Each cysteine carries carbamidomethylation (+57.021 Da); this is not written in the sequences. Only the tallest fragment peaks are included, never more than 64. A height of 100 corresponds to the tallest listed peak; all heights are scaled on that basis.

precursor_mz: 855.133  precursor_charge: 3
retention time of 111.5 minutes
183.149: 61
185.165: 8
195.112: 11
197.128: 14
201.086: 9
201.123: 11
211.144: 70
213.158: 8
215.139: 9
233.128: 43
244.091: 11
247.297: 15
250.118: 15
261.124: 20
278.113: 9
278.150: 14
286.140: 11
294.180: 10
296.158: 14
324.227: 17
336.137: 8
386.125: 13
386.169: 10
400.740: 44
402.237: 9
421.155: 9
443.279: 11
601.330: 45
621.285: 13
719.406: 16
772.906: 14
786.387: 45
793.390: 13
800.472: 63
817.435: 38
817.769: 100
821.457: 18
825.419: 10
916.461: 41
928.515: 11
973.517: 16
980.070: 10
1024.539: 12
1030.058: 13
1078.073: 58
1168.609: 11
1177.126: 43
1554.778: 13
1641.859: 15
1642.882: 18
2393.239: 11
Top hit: LPPTPLLLFPEEEATN(+0.98)GREGLLR
Certainty: strong, 90%
Molecular formula: C116H187N29O36 | Share of listed intensity explained: 56% | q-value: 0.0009 | Source protein: Lipid droplet-regulating VLDL assembly factor AUP1 (AUP1, Q9Y679) | Location: 151-173 | Taxon: Homo sapiens | Measured neutral mass: 2562.377 Da | Order not shown by the fragments: P3-T4, P5-L7, L8-F9, P10-N16, G17-R18, E19-R23
Labelled peaks:
m/z 183.149: a_2
m/z 211.144: b_2
m/z 278.150: internal PPT-H2O
m/z 294.180: y_5++
m/z 296.158: internal PPT
m/z 324.227: internal PLL
m/z 400.740: y_7++
m/z 786.387: y_14++
m/z 800.472: y_7
m/z 817.435: y_22+++
m/z 817.769: y_22+++ isotope
m/z 916.461: y_16++
m/z 1078.073: y_19++
m/z 1168.609: y_21-NH3++
m/z 1177.126: y_21++

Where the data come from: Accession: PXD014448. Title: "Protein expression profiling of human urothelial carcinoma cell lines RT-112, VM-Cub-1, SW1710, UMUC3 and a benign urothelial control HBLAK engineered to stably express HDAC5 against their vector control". Sample origin: Homo sapiens. Sample conditions: strain: RT-112; material: cultured cells; genotype: HDAC5 overexpression (lentiviral); health: urothelial carcinoma; medium: DMEM GlutaMAX with 10% fetal calf serum. Proteins were subjected to digestion with trypsin. Mass spectrometer Q Exactive, fragmentation HCD.